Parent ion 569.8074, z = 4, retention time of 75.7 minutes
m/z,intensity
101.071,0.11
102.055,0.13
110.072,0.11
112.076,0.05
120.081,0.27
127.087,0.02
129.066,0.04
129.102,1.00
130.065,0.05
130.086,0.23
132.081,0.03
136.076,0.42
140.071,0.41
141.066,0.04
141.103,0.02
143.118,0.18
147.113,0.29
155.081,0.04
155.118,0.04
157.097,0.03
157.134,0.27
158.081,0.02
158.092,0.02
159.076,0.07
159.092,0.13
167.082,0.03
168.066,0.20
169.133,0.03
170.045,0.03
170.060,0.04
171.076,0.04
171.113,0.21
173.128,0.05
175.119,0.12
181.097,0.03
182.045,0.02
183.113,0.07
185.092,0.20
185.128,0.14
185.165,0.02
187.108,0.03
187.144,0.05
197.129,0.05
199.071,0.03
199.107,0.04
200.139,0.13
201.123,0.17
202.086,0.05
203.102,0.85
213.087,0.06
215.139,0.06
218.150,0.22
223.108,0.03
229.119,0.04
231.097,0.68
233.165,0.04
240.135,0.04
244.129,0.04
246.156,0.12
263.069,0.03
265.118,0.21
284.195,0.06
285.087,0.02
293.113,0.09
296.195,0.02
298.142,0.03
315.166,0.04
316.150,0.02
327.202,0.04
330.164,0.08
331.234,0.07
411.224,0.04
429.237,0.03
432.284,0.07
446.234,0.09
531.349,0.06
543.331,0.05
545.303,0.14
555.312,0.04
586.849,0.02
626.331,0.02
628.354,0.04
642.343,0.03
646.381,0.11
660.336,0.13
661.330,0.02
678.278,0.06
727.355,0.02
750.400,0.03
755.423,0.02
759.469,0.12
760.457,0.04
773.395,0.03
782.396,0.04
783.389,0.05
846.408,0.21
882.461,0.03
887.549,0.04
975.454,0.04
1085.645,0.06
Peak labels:
* 147.113 = y1 +K
* 218.150 = y2 +A
* 331.234 = y3 +L
* 432.284 = y4 +T
* 531.349 = y5 +V
* 646.381 = y6 +D
* 759.469 = y7 +L
* 887.549 = y8 +K
* 1085.645 = y10 +PT
* 543.331 = y10^2
* 586.849 = y11^2 +S
* 782.396 = y14^2 +DM(ox)E
* 231.097 = b2 +TE
* 330.164 = b3 +V
* 129.102 = y1-H2O
* 130.086 = y1-NH3
* 200.139 = y2-H2O
* 201.123 = y2-NH3
* 750.400 = y14-CH4SO^2
* 773.395 = y14-H2O^2
* 213.087 = b2-H2O
* 203.102 = a2
* 284.195 = int VAL
* 298.142 = int DVT-H2O
* 315.166 = int AKD
* 316.150 = int DVT
* 327.202 = int PTK
* 429.237 = int LDVT
* 555.312 = int PTKLD
* 102.055 = imm(E)
Suggested sequence: TEVALAKDM(ox)ESPTKLDVTLAK (confidence 0.99)
PTMs: oxidation on M9
Elemental formula: C98H170N24O35S
Calculated monoisotopic mass: 2275.1981 Da
Share of listed intensity explained: 46%
Bonds covered: 13 of 20
Protein: Microtubule-associated protein 4 (MAP4, P27816)
Residues: 270-290
Order not fixed by the main ion series: T1-E2, A4-K7, D8-E10, P12-T13

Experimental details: The origin of the sample is Homo sapiens. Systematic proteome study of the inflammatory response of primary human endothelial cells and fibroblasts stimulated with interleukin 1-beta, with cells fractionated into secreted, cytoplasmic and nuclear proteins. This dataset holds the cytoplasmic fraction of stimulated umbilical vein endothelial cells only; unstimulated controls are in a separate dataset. For digestion, trypsin was used. The fragmentation method was HCD.